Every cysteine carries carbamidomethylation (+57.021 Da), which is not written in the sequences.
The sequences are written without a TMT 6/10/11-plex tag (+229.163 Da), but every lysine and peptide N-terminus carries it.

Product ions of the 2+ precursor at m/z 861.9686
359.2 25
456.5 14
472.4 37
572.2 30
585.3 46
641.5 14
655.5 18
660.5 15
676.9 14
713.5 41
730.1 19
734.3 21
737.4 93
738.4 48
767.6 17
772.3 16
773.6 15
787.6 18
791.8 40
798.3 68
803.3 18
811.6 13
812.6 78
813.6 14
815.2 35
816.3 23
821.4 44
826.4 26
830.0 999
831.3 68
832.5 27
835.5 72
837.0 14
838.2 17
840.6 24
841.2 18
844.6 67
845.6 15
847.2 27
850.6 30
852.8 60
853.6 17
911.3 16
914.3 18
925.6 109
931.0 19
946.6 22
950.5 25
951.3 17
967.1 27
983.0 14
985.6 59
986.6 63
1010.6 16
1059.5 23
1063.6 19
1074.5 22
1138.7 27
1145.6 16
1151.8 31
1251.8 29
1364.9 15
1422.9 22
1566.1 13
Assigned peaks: 572.2 is y4, 798.3 is y6, 1138.7 is y9, 1251.8 is y10, 359.2 is b1, 472.4 is b2, 585.3 is b3, 713.5 is b4, 812.6 is b5, 925.6 is b6, 1151.8 is b8, 813.6 is b5 iso1
First choice: ELLQVIPESM[+15.9949]YR
Certainty: very strong
Modified residues: oxidation on M10
Monoisotopic mass: 1721.9225 Da
Explained intensity: 18%
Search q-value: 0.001
Protein match: Ribosome production factor 1 (PAPYR_6219, A0ABQ8UI52)
Location: 101-112
Protein's organism: Paratrimastix pyriformis
Residues the ladder does not order: P7-E8, S9-R12

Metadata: organism=Paratrimastix pyriformis. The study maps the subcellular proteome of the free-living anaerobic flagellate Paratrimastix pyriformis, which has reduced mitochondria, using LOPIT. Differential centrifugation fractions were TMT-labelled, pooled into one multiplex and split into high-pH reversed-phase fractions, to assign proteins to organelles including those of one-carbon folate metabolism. Sample conditions: material: cells; tmt channels: differential centrifugation subcellular fractions (LOPIT). For digestion, trypsin was used. These are CID spectra acquired on Orbitrap Fusion. MS2 resolution: low (0.5 m/z tolerance).